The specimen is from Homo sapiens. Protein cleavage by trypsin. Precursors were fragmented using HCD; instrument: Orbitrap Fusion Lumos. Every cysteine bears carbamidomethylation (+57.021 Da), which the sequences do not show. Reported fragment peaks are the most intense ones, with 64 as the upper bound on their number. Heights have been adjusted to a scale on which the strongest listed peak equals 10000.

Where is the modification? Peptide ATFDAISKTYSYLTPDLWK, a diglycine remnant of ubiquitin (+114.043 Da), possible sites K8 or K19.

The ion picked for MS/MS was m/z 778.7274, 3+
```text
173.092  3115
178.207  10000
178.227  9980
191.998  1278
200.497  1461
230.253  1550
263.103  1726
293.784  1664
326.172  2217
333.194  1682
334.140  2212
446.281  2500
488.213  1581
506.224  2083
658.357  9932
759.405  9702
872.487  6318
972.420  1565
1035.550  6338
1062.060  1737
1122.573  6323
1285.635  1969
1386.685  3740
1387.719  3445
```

Assigned site K8: ATFDAISK(gg)TYSYLTPDLWK. On the basis of y5 at 658.357, y6 at 759.405 and y8 at 1035.550, the site that fits is K8, not K19.

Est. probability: 99%
Interpreted peaks:
b2 173.09
int FD 263.10
int PDL 326.17
y2 333.19
int FDA 334.14
y3 446.28
b5-18 488.21
b5 506.22
y5 658.36
y6 759.41
y7 872.49
y8 1035.55
y9 1122.57
y10 1285.64
y11 1386.69